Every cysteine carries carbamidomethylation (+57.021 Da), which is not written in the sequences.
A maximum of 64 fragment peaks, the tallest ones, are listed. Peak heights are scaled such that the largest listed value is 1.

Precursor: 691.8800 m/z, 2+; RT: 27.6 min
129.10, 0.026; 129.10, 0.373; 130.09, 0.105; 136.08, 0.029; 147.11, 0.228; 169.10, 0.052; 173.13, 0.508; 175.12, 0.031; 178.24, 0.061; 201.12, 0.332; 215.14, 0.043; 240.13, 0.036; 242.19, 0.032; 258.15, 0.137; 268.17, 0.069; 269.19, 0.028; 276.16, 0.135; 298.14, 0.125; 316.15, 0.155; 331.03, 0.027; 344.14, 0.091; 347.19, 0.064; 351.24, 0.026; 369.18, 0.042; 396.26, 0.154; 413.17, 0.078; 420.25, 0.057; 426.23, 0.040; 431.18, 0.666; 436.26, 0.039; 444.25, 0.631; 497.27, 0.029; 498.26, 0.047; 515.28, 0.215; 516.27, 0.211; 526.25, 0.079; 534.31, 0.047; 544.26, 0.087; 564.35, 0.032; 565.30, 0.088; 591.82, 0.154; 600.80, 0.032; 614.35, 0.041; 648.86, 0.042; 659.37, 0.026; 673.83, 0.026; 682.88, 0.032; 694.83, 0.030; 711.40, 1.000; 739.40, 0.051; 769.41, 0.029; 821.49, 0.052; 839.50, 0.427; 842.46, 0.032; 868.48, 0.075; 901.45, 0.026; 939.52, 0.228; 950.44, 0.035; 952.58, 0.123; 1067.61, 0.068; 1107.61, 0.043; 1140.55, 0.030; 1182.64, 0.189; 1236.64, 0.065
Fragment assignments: 147.11 y1 +K; 276.16 y2 +E; 347.19 y3 +A; 444.25 y4 +P; 515.28 y5 +A; 614.35 y6 +V; 711.40 y7 +P; 839.50 y8 +K; 420.25 y8 2+; 952.58 y9 +I; 1067.61 y10 +D; 534.31 y10 2+; 1182.64 y11 +D; 591.82 y11 2+; 201.12 b2 +SL; 316.15 b3 +D; 431.18 b4 +D; 544.26 b5 +I; 769.41 b7 +KP; 868.48 b8 +V; 939.52 b9 +A; 1107.61 b11 +PA; 1236.64 b12 +E; 129.10 y1-H2O; 130.09 y1-NH3; 258.15 y2-H2O; 426.23 y4-H2O; 497.27 y5-H2O; 498.26 y5-NH3; 821.49 y8-H2O; 298.14 b3-H2O; 413.17 b4-H2O; 526.25 b5-H2O; 173.13 a2; 516.27 a5; 682.88 prec-H2O 2+; 169.10 int AP; 240.13 int APA; 242.19 int IK; 268.17 int PVA; 344.14 int LDD; 369.18 int APAE; 396.26 int KPVA; 436.26 int PVAPA; 565.30 int PVAPAE
Best match: SLDDIKPVAPAEK
P(correct): 99%
Could also be: nothing close
Mods: none
Backbone bonds with an ion: 11 of 12
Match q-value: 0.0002
Source protein: DUF5689 domain-containing protein (CTM62_01895, A0A2D3L4V1)
Protein positions: 278-290
Species: Prevotella intermedia
Measured neutral mass: 1381.745 Da
Order taken from the database: S1-L2

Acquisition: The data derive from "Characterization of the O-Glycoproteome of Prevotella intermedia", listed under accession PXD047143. Biological source: Prevotella intermedia ATCC 25611 = DSM 20706. The sample: strain: ATCC 25611. Digestion: trypsin. Instrument: Orbitrap Fusion Lumos (fragmentation by HCD).